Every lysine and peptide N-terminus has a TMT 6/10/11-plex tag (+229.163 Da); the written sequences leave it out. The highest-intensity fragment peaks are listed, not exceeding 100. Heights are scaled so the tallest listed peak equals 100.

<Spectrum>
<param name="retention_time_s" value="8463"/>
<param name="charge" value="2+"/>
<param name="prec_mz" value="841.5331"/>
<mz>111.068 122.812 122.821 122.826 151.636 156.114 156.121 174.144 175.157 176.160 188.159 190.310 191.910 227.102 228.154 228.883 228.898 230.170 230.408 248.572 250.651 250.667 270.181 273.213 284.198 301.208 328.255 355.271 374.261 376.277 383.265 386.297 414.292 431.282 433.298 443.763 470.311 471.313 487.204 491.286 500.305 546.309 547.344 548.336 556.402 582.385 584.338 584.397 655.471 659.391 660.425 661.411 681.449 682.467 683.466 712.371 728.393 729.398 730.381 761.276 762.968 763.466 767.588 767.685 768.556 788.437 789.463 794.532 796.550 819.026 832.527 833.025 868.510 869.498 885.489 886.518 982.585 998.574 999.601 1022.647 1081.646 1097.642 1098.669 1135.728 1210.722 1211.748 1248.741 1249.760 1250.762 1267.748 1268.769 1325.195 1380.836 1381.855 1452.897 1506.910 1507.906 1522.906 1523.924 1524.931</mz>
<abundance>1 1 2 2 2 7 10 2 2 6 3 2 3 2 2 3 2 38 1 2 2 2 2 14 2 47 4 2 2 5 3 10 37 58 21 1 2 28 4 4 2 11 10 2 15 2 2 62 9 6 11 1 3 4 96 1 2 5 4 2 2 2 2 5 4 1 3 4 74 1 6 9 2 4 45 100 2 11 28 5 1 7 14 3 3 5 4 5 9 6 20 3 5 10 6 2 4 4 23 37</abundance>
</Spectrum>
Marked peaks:
376.277,y1
433.298,y2
547.344,y3
660.425,y4
789.463,y5
886.518,y6
443.763,y6^2
999.601,y7
500.305,y7^2
1098.669,y8
1211.748,y9
1268.769,y10
1381.855,y11
301.208,b1
414.292,b2
471.313,b3
584.397,b4
683.466,b5
796.550,b6
1022.647,b8
1135.728,b9
1249.760,b10
868.510,y6-H2O
869.498,y6-NH3
982.585,y7-NH3
1081.646,y8-NH3
1250.762,y10-H2O
273.213,a1
386.297,a2
556.402,a4
655.471,a5
768.556,a6
832.527,p-H2O^2
833.025,p-NH3^2
227.102,internal-PE
270.181,internal-GLV
284.198,internal-IGL
383.265,internal-IGLV
230.170,intact tag
Rank 1: AIGLVIPELNGK
Assignment confidence: 99%
Mods: only the fixed ones
Elemental formula: C72[13C]8H138N16[15N]2O20
Calculated monoisotopic mass: 1681.0544 Da
Error: -1.6 ppm
Bond coverage: 11 of 11
Neutral mass: 1681.052 Da
Order taken from the database: none

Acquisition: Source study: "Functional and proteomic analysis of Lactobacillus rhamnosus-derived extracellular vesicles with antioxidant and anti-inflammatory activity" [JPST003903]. The sample material stems from Lacticaseibacillus rhamnosus. Conditions of this sample: strain: BS-Pro-8 (KCTC 15876BP); material: bacterial vesicles (extracellular vesicles and cell-derived vesicles, pooled); method: TMT 6-plex, nano-LC C18, Orbitrap Exploris 480; tmt channels: extracellular vesicles and cell-derived vesicles. Peptides were produced with trypsin as the protease. Dissociation method: HCD.